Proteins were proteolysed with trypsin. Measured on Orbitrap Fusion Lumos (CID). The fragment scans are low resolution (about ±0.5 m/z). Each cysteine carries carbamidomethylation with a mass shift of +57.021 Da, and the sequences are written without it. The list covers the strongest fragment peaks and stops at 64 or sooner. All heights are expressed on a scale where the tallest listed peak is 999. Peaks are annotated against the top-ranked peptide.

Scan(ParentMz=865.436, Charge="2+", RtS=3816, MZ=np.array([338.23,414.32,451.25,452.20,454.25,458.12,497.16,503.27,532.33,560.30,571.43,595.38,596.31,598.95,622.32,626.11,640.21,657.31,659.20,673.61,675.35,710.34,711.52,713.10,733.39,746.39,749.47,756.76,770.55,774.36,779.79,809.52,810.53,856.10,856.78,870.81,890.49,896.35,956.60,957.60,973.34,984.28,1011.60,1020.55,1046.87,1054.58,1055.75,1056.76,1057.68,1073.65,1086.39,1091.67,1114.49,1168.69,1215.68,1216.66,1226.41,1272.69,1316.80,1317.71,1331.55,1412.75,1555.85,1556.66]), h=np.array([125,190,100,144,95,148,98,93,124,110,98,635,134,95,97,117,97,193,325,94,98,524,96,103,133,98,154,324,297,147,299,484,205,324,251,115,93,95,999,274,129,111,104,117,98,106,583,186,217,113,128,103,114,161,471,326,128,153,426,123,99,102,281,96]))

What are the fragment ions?
414.32 is b4, 497.16 is b5-H2O, 595.38 is y5, 596.31 is y5 13C, 657.31 is b6-H2O, 659.20 is y11²⁺, 675.35 is b6, 710.34 is y6, 711.52 is y6 13C, 774.36 is b7, 779.79 is y13²⁺, 809.52 is y7, 810.53 is y7 13C, 856.10 is precursor-H2O²⁺, 956.60 is y8, 957.60 is y8 13C, 1020.55 is b9, 1055.75 is y9, 1056.76 is y9 13C, 1215.68 is y10, 1216.66 is y10 13C, 1272.69 is b11, 1316.80 is y11, 1317.71 is y11 13C, 1412.75 is y12-NH3, 1555.85 is b14, 1556.66 is b14 13C

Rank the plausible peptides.
GDQLTCVFVDHGLLR - 0.99